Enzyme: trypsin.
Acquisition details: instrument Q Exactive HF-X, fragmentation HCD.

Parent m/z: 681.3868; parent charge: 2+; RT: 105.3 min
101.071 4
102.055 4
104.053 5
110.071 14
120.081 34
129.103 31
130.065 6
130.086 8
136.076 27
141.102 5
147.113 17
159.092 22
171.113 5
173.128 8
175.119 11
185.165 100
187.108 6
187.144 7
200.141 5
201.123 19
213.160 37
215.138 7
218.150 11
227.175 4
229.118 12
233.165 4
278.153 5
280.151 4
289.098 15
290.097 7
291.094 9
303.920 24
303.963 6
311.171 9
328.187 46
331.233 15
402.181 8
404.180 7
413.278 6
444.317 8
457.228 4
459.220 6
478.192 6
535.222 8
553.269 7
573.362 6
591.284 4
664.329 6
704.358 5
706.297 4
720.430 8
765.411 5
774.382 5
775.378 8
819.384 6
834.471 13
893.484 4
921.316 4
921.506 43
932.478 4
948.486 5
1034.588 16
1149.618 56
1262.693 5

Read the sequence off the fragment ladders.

With m/z 681.3868 and charge 2+, the precursor has a neutral mass of 1360.759 Da.

y ladder, starting at 19.018 for water plus a proton, read from the C-terminus:
y1 147.113: +128.095 = K
y2 218.150: +71.037 = A
y3 331.233: +113.083 = L/I
y4 444.317: +113.084 = L/I
y5 573.362: +129.045 = E
y6 720.430: +147.068 = F
y7 834.471: +114.041 = N
y8 921.506: +87.035 = S
y9 1034.588: +113.082 = L/I
y10 1149.618: +115.030 = D
y11 1262.693: +113.075 = L/I
Delta (MH+ - last y): 99.07 = V

From a start of one proton (1.007), the b ions read from the N-terminal end:
b2 213.160: +212.153 = a gap that may be L/I + V (this step gives no order)
b3 328.187: +115.027 = D

The peptide assignment is VLDLSNFEILAK, for which the calculated mass is 1360.760 Da. Caveat: nothing in these steps tells L from I.

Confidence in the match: 99%
Marked peaks: 102.055 imm(E), 120.081 imm(F), 129.103 y1-18, 130.086 y1-17, 147.113 y1, 185.165 a2, 200.141 y2-18, 201.123 y2-17, 213.160 b2, 218.150 y2, 227.175 internal IL, 229.118 internal LD, 328.187 b3, 331.233 y3, 444.317 y4, 478.192 internal SNFE, 573.362 y5, 720.430 y6, 834.471 y7, 921.506 y8, 1034.588 y9, 1149.618 y10, 1262.693 y11